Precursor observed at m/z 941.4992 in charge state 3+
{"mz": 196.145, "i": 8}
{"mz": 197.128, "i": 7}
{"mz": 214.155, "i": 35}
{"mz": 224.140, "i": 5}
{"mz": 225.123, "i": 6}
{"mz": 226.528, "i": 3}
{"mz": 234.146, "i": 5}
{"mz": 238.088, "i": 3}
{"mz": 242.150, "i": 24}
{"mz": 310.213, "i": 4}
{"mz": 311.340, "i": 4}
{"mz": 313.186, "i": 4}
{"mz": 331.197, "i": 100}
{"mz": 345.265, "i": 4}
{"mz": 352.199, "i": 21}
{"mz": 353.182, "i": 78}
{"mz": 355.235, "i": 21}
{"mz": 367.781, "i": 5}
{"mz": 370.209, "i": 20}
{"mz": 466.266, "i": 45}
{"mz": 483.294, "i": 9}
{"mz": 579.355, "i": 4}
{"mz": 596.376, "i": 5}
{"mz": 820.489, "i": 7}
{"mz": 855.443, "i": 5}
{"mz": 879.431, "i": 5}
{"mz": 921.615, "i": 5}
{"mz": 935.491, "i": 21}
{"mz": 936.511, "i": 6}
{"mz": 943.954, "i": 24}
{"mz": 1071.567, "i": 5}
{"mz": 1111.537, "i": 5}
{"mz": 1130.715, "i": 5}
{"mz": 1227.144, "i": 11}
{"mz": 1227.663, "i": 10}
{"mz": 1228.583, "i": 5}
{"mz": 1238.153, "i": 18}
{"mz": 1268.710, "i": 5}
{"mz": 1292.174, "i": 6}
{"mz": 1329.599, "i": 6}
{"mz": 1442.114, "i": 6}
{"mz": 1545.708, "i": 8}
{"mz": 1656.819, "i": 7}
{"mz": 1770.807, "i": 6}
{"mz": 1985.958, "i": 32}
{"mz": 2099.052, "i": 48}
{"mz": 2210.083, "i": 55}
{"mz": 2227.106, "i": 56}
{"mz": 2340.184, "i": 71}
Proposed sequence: QLQLIQLVEVLEDDDERLINDPSK
P(correct): 99%
Formula: C122H204N32O44; Calculated monoisotopic mass: 2821.4709 Da; Error: +1.7 ppm; Share of listed intensity explained: 85%; Bond coverage: 12 of 23; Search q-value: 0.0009; Observed mass: 2821.476 Da; Order not fixed by the main ion series: Q1-L2, V10-L11, E12-D15, E16-D21, S23-K24
Interpreted peaks: {"y2": 234.146, "y3": 331.197, "y9": 1071.567, "y13": 1545.708, "y15^2+": 879.431, "y16^2+": 943.954, "y17": 1985.958, "y18": 2099.052, "y19": 2227.106, "y20": 2340.184, "y21^2+": 1227.144, "b2": 242.150, "b3": 370.209, "b4": 483.294, "b5": 596.376, "y3-H2O": 313.186, "y19-NH3": 2210.083, "b2-H2O": 224.140, "b2-NH3": 225.123, "b3-H2O": 352.199, "b3-NH3": 353.182, "b4-NH3": 466.266, "b5-NH3": 579.355, "b7-NH3": 820.489, "a2": 214.155, "p-H2O^3+": 935.491, "int. LQL": 355.235}

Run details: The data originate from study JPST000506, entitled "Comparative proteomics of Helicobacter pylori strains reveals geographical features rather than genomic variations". Experimental condition: organism: Helicobacter pylori. enzyme=trypsin.